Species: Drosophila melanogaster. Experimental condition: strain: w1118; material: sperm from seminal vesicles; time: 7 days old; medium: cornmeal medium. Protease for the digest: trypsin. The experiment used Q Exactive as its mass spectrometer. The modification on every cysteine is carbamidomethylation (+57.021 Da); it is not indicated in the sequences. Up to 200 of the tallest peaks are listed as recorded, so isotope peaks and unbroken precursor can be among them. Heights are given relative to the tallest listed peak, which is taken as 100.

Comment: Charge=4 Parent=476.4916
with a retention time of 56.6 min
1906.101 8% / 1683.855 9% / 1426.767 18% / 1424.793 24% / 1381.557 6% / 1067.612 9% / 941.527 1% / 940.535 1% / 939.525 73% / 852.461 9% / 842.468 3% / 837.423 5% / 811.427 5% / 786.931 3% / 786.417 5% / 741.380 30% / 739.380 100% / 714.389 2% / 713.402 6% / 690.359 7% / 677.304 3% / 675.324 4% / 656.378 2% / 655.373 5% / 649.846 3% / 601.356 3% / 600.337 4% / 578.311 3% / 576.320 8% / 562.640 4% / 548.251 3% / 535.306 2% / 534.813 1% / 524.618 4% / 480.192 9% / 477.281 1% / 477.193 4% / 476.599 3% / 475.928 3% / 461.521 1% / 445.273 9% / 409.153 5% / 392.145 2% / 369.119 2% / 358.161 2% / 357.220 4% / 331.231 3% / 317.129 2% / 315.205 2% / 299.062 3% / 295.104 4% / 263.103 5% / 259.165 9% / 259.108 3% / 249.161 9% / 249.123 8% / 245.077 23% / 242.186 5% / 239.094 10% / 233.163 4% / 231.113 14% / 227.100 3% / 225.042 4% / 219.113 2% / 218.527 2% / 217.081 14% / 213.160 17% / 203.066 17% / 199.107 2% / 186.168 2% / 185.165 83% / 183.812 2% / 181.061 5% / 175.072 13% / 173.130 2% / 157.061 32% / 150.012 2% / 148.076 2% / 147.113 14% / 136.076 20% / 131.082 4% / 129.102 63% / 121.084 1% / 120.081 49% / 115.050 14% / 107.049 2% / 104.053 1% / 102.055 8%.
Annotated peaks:
147.113 y1
315.205 y3
600.337 y5
357.220 y6^2
842.468 y7
939.525 y8
1067.612 y9
655.373 y11^2
1424.793 y12
786.417 y13^2
524.618 y13^3
203.066 b2
129.102 y1-H2O
1683.855 y14-NH3
175.072 a2
358.161 internal DEL
392.145 internal DEF
102.055 E immonium
120.081 F immonium
121.084 F immonium isotope
940.535 y8 isotope
Peptide call: SDEFDELKPELERPAK
Estimated confidence: firm
Other candidates: n/a
Mods: none | Chemical formula: C83H131N21O30 | Calculated mass: 1901.9371 Da | Precursor mass error: +0.1 ppm | Intensity explained: 35% | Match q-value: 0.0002 | Order not shown by the fragments: S1-D2, E6-L7, E12-R13, P14-A15
Likely co-fragmented peptide: VIYMNALK, charge 2, m/z 476.27; its peaks: b2 213.160, y3 331.231, y4 445.273, y5 576.320, y6 739.380, y7 852.461